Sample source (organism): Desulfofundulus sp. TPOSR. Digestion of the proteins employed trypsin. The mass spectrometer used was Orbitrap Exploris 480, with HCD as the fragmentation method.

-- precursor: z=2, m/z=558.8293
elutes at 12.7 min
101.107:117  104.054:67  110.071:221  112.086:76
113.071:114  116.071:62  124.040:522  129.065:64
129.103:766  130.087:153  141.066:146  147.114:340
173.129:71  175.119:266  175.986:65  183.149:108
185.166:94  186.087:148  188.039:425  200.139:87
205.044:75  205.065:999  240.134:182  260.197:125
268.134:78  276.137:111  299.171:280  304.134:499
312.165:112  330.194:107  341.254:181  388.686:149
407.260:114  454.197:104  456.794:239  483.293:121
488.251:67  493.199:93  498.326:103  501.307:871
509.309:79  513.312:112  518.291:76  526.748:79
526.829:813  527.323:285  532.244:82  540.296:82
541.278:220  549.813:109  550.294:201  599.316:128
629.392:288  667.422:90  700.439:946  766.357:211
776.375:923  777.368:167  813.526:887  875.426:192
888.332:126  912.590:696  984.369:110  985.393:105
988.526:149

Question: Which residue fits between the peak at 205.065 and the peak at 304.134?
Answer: That is a gap of 99.069, so it matches valine (V) (residue mass 99.068).

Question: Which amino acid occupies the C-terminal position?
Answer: Lysine, i.e. K.

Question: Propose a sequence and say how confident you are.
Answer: GM[+15.9949]VLAKPGSIK
Confidence: confident
Alternative assignments: -

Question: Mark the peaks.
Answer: 101.107 = K immonium, 104.054 = M immonium, 129.103 = y1-H2O, 130.087 = y1-NH3, 141.066 = b2-CH4SO, 147.114 = y1, 200.139 = internal AK, 205.065 = b2, 240.134 = b3-CH4SO, 260.197 = y2, 276.137 = a3, 304.134 = b3, 407.260 = y8++, 456.794 = y9++, 483.293 = y5-H2O, 488.251 = b5, 501.307 = y5, 526.829 = parent-CH4SO++, 549.813 = parent-H2O++, 599.316 = b6-NH3, 629.392 = y6, 700.439 = y7, 813.526 = y8, 912.590 = y9

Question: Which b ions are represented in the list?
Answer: b2, b3 and b5.

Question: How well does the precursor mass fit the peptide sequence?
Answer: Theory gives m/z 558.8259; the error is then +6.1 ppm.

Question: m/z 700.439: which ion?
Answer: Ion: y7. m/z: 700.439. Corresponds to the last 7 residues (AKPGSIK), charge 1+.

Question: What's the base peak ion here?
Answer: What appears at m/z 205.065 is b2, namely the first 2 residues (GM), charge 1+.